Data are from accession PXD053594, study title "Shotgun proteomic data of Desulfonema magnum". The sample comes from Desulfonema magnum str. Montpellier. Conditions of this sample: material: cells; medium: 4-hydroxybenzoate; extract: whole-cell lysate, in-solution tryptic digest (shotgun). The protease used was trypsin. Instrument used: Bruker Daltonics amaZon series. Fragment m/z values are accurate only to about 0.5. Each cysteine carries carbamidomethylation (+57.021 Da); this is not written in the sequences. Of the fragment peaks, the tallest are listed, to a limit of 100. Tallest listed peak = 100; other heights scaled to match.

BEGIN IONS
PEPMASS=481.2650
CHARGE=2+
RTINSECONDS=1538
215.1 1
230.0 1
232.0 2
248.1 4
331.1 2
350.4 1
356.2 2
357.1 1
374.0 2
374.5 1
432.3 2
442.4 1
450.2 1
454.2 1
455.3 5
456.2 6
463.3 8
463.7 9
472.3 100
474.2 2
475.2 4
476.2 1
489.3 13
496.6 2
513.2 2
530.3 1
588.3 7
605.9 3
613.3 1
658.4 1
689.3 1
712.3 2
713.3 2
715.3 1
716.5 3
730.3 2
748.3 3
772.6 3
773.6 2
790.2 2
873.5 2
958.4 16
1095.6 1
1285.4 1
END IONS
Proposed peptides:
#1 GNTTVGTVGR (prob. 0.99)
Molecular formula: C38H68N14O15
Error: +17.2 ppm
Explained intensity: 63%
Bond coverage: 5 of 9
From protein: 3-dehydroquinate synthase (aroB1, A0A975BLL5)
Protein positions: 249-258
Order not fixed by the main ion series: G1-N2, G6-T7, G9-R10
Fragment annotation: prec-H2O²⁺ = 472.3, y5 = 489.3, y6 = 588.3, b5-NH3 = 456.2, b5-H2O = 455.3, y8-H2O = 772.6, y2 = 232.0, y8 = 790.2, b4-H2O = 356.2, b8-NH3 = 713.3, y3 = 331.1, y8-H2O M+1 = 773.6